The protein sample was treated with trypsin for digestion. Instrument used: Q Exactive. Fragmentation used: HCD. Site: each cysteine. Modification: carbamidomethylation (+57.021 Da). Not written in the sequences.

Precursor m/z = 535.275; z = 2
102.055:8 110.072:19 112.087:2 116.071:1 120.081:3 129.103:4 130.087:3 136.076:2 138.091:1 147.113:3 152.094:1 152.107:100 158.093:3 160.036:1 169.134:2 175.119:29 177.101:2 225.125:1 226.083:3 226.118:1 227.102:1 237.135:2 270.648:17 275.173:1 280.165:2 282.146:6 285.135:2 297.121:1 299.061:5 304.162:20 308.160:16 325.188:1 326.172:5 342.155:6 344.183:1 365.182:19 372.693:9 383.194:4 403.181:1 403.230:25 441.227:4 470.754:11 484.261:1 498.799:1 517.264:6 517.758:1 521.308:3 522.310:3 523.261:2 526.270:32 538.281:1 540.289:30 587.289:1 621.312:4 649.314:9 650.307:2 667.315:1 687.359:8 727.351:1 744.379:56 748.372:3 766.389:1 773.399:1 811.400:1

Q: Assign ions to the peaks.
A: [(175.119, "y1"), (304.162, "y2"), (403.230, "y3"), (540.289, "y4"), (270.648, "y4++"), (687.359, "y5"), (344.183, "y5++"), (744.379, "y6"), (372.693, "y6++"), (470.754, "y7++"), (326.172, "b2"), (383.194, "b3"), (667.315, "b5"), (766.389, "b6"), (158.093, "y1-NH3"), (523.261, "y4-NH3"), (727.351, "y6-NH3"), (308.160, "b2-H2O"), (365.182, "b3-H2O"), (649.314, "b5-H2O"), (748.372, "b6-H2O"), (102.055, "a1"), (526.270, "precursor-H2O++"), (237.135, "internal-HV"), (285.135, "internal-FH"), (342.155, "internal-GFH"), (441.227, "internal-GFHV"), (538.281, "internal-K(cr)GFH"), (110.072, "Imm-H"), (112.087, "Imm-R-NH3"), (120.081, "Imm-F")]

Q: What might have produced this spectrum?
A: EK(cr)GFHVER (confidence 99%)

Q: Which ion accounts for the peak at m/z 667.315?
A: Assignment for m/z 667.315: b5, i.e. the first 5 residues (EKGFH), charge 1+.

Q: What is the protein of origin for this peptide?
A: Cytosol non-specific dipeptidase (pepD, P15288), residues 42 to 49.